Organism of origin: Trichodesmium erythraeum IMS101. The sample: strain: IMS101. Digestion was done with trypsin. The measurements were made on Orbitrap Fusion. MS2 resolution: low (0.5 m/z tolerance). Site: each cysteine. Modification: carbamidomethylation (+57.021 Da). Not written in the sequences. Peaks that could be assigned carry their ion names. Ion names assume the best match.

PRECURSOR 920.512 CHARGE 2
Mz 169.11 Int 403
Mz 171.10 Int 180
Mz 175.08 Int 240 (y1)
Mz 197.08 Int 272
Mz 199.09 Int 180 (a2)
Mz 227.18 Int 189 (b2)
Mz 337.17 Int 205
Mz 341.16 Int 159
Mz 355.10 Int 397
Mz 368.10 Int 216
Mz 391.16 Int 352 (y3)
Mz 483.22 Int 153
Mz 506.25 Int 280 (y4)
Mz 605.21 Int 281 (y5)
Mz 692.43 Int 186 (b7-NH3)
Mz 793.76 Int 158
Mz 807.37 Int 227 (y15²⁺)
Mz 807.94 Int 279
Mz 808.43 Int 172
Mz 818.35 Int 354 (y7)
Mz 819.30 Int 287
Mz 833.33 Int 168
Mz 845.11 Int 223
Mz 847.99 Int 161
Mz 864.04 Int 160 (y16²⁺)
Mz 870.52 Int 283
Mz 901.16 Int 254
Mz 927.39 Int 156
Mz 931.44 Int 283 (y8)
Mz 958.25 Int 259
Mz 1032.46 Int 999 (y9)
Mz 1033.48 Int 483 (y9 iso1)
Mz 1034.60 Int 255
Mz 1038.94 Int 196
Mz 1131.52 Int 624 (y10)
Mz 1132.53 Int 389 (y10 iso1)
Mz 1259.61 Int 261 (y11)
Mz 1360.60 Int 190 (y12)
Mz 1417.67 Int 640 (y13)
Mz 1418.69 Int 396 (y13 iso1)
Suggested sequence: LIPVGTQVTLNVVDTDR 0.99
Elemental formula: C80H138N22O27 | Matched intensity: 58% | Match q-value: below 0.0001 | Protein match: Nuclease (SNase-like) (Tery_2046, Q113N7) | Protein positions: 74-90 | Organism: Trichodesmium erythraeum | Measured neutral mass: 1839.009 Da | Order not fixed by the main ion series: P3-V4, N11-V12, T15-D16